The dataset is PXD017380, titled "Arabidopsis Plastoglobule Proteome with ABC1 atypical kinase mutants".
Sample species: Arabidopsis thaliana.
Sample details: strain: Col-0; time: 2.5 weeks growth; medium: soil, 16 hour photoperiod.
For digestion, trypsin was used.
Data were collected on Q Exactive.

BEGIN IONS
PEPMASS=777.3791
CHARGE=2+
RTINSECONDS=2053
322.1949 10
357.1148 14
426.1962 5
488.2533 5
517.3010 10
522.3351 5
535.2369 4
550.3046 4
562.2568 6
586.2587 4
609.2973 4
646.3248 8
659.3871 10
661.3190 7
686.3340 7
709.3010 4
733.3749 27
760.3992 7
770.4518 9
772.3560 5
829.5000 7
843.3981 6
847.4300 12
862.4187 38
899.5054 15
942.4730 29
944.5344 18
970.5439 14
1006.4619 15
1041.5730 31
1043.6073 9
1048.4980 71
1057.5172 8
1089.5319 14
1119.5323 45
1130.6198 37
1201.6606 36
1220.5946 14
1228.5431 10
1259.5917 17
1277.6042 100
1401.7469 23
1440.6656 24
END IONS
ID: IYGTAWESEEQLK
Posterior probability: 0.99
Other possibilities: none
Calculated mass: 1552.7409 Da | Precursor error: +1.7 ppm | Share of listed intensity explained: 47% | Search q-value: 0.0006 | Residues the ladder does not order: S8-E9, E10-K13
Assignments:
  488.2533 b5-H2O+
  517.3010 y4+
  733.3749 y6+
  862.4187 y7+
  1048.4980 y8+
  1119.5323 y9+
  1220.5946 y10+
  1259.5917 y11-H2O+
  1277.6042 y11+
  1440.6656 y12+